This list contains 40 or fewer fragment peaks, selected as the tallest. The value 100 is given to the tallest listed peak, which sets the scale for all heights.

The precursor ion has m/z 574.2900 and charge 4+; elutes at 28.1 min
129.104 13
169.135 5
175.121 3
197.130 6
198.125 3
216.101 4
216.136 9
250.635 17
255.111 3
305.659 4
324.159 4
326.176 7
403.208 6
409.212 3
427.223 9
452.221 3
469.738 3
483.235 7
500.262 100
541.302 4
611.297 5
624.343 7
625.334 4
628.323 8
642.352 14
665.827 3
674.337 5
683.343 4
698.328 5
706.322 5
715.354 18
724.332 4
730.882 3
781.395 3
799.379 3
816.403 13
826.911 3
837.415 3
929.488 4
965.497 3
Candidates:
1. SKPVETPPEQNGTLTSQPNNR, 90%
Chemical formula: C95H156N30O36; Calculated monoisotopic mass: 2293.1299 Da; Explained intensity: 85%; Cleavages seen: 11 of 20; Protein match: Synaptosomal-associated protein 29 (SNAP29, O95721); Residues the ladder does not order: S1-K2, P3-E5, P7-E9, Q10-T13
Ion assignments:
169.135,internal-PV-CO
175.121,y1
197.130,internal-PV
198.125,b2-H2O
216.101,internal-SQ
216.136,b2
250.635,y4++
324.159,internal-PPE
326.176,internal-PVE
403.208,y3
427.223,internal-PVET
452.221,internal-PPEQ
483.235,y4-NH3
500.262,y4
541.302,b5
611.297,y5-NH3
624.343,b6-H2O
628.323,y5
642.352,b6
674.337,b13-H2O++
683.343,b13++
698.328,y6-NH3
715.354,y6
730.882,b14-H2O++
799.379,y7-NH3
816.403,y7
826.911,y15++
929.488,y8
965.497,b9

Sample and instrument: Derived from Homo sapiens. Proteins were subjected to digestion with trypsin. Fragmentation used: HCD.